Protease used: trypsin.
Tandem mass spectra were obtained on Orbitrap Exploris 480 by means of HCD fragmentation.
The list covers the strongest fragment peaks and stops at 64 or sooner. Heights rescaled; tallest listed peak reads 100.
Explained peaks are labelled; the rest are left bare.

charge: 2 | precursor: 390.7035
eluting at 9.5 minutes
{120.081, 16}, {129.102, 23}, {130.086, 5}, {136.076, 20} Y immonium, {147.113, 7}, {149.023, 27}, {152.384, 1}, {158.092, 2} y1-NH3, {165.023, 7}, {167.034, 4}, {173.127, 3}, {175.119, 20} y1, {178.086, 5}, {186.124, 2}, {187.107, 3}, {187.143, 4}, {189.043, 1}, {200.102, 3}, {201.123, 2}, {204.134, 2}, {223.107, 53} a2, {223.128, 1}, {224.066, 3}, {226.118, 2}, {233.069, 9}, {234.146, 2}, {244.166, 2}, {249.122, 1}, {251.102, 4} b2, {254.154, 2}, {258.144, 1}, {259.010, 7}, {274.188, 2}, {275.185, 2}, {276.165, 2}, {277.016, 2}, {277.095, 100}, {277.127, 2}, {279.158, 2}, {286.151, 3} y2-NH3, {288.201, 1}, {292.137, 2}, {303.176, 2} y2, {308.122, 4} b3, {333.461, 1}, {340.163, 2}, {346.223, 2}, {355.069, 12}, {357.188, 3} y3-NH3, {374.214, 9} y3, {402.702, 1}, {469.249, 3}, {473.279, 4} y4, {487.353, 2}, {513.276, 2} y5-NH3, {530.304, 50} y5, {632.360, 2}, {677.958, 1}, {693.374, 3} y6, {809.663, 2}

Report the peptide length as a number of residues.
7 residues in total.

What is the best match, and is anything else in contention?
SYGVAQR (confidence 0.99)